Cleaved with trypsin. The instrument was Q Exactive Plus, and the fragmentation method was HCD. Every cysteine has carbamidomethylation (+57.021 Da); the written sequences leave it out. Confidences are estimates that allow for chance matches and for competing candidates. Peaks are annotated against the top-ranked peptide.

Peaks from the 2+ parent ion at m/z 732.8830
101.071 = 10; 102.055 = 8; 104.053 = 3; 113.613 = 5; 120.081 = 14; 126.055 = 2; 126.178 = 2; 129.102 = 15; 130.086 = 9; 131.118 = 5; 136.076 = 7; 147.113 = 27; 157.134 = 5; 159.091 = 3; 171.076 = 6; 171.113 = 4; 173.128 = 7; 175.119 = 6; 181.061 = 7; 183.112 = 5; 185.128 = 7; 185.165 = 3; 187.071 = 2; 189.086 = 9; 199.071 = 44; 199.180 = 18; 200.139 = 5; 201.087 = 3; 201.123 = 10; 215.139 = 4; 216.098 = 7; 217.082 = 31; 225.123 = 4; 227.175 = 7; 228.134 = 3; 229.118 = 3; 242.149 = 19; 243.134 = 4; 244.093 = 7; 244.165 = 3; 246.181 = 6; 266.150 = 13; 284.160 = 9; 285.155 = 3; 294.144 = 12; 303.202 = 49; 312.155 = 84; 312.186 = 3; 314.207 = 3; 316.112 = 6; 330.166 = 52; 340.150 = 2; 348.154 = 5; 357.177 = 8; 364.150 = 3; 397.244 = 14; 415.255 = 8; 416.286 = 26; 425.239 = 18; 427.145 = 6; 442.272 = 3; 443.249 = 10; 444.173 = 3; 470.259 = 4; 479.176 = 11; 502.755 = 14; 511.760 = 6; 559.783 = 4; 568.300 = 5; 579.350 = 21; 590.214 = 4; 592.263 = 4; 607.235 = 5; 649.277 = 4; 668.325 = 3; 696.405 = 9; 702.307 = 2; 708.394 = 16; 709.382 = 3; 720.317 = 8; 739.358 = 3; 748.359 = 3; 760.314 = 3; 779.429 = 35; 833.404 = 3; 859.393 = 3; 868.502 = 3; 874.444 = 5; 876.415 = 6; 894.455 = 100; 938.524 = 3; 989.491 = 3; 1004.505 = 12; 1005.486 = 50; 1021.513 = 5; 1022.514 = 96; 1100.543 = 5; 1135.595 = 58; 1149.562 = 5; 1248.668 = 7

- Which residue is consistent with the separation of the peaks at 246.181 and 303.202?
  For a gap of 57.021, the match is glycine (G), with residue mass 57.021.

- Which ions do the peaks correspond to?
  147.113: y1 +K
246.181: y2 +V
303.202: y3 +G
416.286: y4 +I
579.350: y5 +Y
708.394: y6 +E
779.429: y7 +A
894.455: y8 +D
1022.514: y9 +Q
511.760: y9^2+
1135.595: y10 +L
568.300: y10^2+
217.082: b2 +ES
330.166: b3 +L
443.249: b4 +L
129.102: y1-H2O
130.086: y1-NH3
1004.505: y9-H2O
1005.486: y9-NH3
502.755: y9-H2O^2+
559.783: y10-NH3^2+
199.071: b2-H2O
312.155: b3-H2O
425.239: b4-H2O
668.325: b6-H2O
739.358: b7-H2O
102.055: a1
189.086: a2
415.255: a4
171.113: internal IG
173.128: internal SL-CO
183.112: internal SL-H2O
187.071: internal DA
199.180: internal LL-CO
201.087: internal AE
201.123: internal SL
216.098: internal QD-CO
227.175: internal LL
242.149: internal LQ
244.093: internal QD
314.207: internal SLL
316.112: internal DAE
357.177: internal LQD
364.150: internal AEY
444.173: internal QDAE
470.259: internal LLQD
479.176: internal DAEY
101.071: imm(Q)
136.076: imm(Y)

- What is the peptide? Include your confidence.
  ESLLQDAEYIGVK
How sure: 99%

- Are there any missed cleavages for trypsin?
  The peptide contains none.